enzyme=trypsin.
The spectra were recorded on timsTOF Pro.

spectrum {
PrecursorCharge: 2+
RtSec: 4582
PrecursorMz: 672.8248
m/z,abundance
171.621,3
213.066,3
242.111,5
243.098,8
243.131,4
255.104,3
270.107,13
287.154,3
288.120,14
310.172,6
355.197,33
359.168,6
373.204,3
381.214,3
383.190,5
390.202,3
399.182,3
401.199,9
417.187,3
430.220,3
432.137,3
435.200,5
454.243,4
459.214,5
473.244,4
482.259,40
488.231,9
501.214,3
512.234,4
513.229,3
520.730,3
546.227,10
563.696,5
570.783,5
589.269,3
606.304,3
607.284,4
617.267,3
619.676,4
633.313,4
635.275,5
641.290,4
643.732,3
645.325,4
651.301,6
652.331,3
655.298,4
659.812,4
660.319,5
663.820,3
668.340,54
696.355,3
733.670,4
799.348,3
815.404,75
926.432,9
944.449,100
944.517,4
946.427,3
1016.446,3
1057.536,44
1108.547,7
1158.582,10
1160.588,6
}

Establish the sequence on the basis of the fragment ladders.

A neutral mass of 1343.635 Da follows from the precursor at m/z 672.8248 with charge 2+.

Take water plus a proton (19.018) as the start and read the y series from the C-terminus:
y2 310.172: +291.154 = a gap that could be K + Y
y3 381.214: +71.042 = A
y4 482.259: +101.045 = T
y5 668.340: +186.081 = W
y6 815.404: +147.064 = F
y7 944.449: +129.045 = E
y8 1057.536: +113.087 = L/I
y9 1158.582: +101.046 = T
Last y -> MH+ (whole peptide): 186.06 = a gap that could be W, or A + D, or E + G

b ladder (N-terminus first), start = proton (1.007):
b 288.120: +287.113 = a gap that could be T + W
b 401.199: +113.079 = L/I

These singly charged ions give only part of the sequence: [gap 186.06]TLEFWTA[gap 291.154]. Leu and Ile weigh the same, so both are written L.

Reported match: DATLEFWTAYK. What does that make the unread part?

186.06: DA, 186.064 by calculation
291.154: YK, 291.158 by calculation
The whole peptide comes to 1343.640 Da, against 1343.635 measured.

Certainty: 0.99
Fragment ions: b3-H2O = 270.11, b3 = 288.12, y2 = 310.17, internal-WTA = 359.17, y3 = 381.21, b4-H2O = 383.19, internal-LEF = 390.20, b4 = 401.20, internal-FWT = 435.20, y4 = 482.26, b5-H2O = 512.23, y9-H2O++ = 570.78, y10-H2O++ = 606.30, y5-NH3 = 651.30, prec-H2O++ = 663.82, y5 = 668.34, y6 = 815.40, y7-H2O = 926.43, y7 = 944.45, b8-H2O = 946.43, y8 = 1057.54, y9 = 1158.58